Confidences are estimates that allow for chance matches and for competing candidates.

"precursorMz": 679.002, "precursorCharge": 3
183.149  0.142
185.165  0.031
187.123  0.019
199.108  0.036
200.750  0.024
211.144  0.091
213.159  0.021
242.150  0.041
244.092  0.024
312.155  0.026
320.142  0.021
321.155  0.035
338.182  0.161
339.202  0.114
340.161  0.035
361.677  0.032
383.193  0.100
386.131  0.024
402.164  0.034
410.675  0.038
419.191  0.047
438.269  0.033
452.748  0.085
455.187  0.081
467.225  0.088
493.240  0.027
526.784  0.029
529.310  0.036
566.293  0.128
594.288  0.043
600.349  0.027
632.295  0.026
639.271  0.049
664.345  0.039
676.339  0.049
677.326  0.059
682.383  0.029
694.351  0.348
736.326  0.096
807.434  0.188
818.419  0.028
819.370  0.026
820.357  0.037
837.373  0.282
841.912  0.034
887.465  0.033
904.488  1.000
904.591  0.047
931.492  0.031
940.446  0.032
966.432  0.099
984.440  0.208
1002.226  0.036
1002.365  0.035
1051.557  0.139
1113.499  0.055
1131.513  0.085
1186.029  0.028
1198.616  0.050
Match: TPPSPNQDFFPLQVEYR - secure, 99%
Modifications: none
Elemental formula: C94H135N23O28
Theoretical neutral mass: 2033.9847 Da
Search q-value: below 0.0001
Protein: Polyribonucleotide nucleotidyltransferase (pnp, Q8KBY3)
Location: 48-64
Species: Chlorobaculum tepidum
Precursor neutral mass: 2033.984 Da
Ions assigned:
338.182,y2 +YR
467.225,y3 +E
566.293,y4 +V
694.351,y5 +Q
807.434,y6 +L
904.488,y7 +P
452.748,y7++
1051.557,y8 +F
1198.616,y9 +F
199.108,b2 +TP
383.193,b4 +PS
594.288,b6 +PN
837.373,b8 +QD
984.440,b9 +F
1131.513,b10 +F
321.155,y2-NH3
676.339,y5-H2O
677.326,y5-NH3
887.465,y7-NH3
819.370,b8-H2O
966.432,b9-H2O
1113.499,b10-H2O
183.149,internal PL-CO
211.144,internal PL
242.150,internal LQ
244.092,internal QD
339.202,internal PLQ
340.161,internal PNQ
438.269,internal PLQV
455.187,internal PNQD
493.240,internal PPSPN
639.271,internal PSPNQD

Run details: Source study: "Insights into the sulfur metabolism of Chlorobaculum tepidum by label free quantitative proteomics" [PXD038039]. The specimen is from Chlorobaculum tepidum TLS. The sample: material: whole cell lysate; time: 20 hours post incubation. Digest: trypsin. Precursor fragmentation: HCD.